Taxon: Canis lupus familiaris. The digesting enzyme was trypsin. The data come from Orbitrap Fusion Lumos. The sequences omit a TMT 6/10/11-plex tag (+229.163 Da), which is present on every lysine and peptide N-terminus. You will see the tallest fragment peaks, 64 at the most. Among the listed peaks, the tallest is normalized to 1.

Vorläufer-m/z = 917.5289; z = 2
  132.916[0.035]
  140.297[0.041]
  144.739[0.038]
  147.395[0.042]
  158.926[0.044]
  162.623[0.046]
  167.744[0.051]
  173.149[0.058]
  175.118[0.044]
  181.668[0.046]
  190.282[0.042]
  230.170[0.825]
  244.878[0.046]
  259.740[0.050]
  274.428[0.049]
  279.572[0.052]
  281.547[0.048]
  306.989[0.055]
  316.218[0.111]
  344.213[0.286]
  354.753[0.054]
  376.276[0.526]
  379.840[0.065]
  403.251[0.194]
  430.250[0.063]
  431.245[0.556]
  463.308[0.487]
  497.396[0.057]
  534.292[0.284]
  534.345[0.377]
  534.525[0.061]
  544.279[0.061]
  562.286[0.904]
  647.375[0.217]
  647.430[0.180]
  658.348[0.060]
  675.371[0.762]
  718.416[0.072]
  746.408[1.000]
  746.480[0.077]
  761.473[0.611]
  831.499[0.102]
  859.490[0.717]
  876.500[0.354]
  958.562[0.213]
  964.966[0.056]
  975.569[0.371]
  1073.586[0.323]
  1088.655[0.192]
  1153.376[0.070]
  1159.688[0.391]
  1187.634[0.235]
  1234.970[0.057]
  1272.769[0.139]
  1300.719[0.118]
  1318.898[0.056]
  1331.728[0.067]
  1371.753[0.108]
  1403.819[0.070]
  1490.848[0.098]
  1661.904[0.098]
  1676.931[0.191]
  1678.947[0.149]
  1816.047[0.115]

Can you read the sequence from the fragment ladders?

The precursor m/z of 917.5289 at charge 2+ translates to a neutral mass of 1833.043 Da.

y ions: C-terminus first, starting mass water plus a proton (19.018):
y1 376.276: +357.258 = K(+229.16)
y2 463.308: +87.032 = S
y3 534.345: +71.037 = A
y4 647.430: +113.085 = L/I
y5 761.473: +114.043 = N
y6 876.500: +115.027 = D
y7 975.569: +99.069 = V
y8 1088.655: +113.086 = L/I
y9 1159.688: +71.033 = A
y10 1272.769: +113.081 = L/I
y11 1403.819: +131.050 = M
y12 1490.848: +87.029 = S
Subtracting the last y ion from MH+: 343.20 = N with the terminal +229.16

b ions in order from the N-terminus, measured from a proton (1.007):
b1 344.213: +343.206 = N with the terminal +229.16
b2 431.245: +87.032 = S
b3 562.286: +131.041 = M
b4 675.371: +113.085 = L/I
b5 746.408: +71.037 = A
b6 859.490: +113.082 = L/I
b7 958.562: +99.072 = V
b8 1073.586: +115.024 = D
b9 1187.634: +114.048 = N
b10 1300.719: +113.085 = L/I
b11 1371.753: +71.034 = A
From the last b ion to the whole peptide (MH+, less water): 444.29 = tentatively K(+229.16) + S, order unknown

The matched peptide is NSMIALVDNLASK, calculated mass 1833.044 Da. The ladders do not distinguish L from I.

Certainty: almost certain, 99%
Ion assignments:
376.276	y1+
463.308	y2+
534.345	y3+
647.430	y4+
761.473	y5+
876.500	y6+
975.569	y7+
1088.655	y8+
1159.688	y9+
1272.769	y10+
1403.819	y11+
1490.848	y12+
344.213	b1+
431.245	b2+
562.286	b3+
675.371	b4+
746.408	b5+
859.490	b6+
958.562	b7+
1073.586	b8+
1187.634	b9+
1300.719	b10+
1371.753	b11+
544.279	b3-H2O+
658.348	b4-NH3+
316.218	a1+
403.251	a2+
534.292	a3+
647.375	a4+
718.416	a5+
831.499	a6+
230.170	intact tag